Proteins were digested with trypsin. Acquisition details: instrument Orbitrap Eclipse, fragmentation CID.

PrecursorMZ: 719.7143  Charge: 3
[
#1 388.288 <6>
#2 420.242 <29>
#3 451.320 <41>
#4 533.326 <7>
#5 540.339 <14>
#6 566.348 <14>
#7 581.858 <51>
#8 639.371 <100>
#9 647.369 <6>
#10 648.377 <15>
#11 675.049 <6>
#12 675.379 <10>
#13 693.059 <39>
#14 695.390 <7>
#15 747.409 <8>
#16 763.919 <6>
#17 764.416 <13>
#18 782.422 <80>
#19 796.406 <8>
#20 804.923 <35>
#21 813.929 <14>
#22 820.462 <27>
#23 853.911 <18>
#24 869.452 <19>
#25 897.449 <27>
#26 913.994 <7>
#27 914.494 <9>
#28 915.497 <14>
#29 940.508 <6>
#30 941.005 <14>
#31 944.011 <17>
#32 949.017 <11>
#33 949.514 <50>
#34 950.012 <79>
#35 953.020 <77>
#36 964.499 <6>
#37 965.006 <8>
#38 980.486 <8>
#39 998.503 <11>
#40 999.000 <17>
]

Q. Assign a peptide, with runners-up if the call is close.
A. {"(+304.21)-DINK(+304.21)T(+79.97)DSEDK(+304.21)": "99%"}

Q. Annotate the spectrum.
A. b6-H3PO4^2 639.371; y4 782.422; b5-H3PO4^2 581.858; y1 451.320; b9-H3PO4^2 804.923; b1 420.242; y9-H3PO4^2 820.462; y5 897.449; y9^2 869.452; b9^2 853.911; y2 566.348; b4^2 540.339; y4-H2O 764.416; y6-H3PO4 980.486; b8-H3PO4^2 747.409; b2 533.326; y3 695.390; b3 647.369; y8-H3PO4^2 763.919

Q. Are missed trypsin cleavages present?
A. Missed sites: 1, after K4.

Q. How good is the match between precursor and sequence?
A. The m/z calculates to 719.7134, so the error is +1.2 ppm.

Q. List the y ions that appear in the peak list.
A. y1, y2, y3, y4, y5 and y9.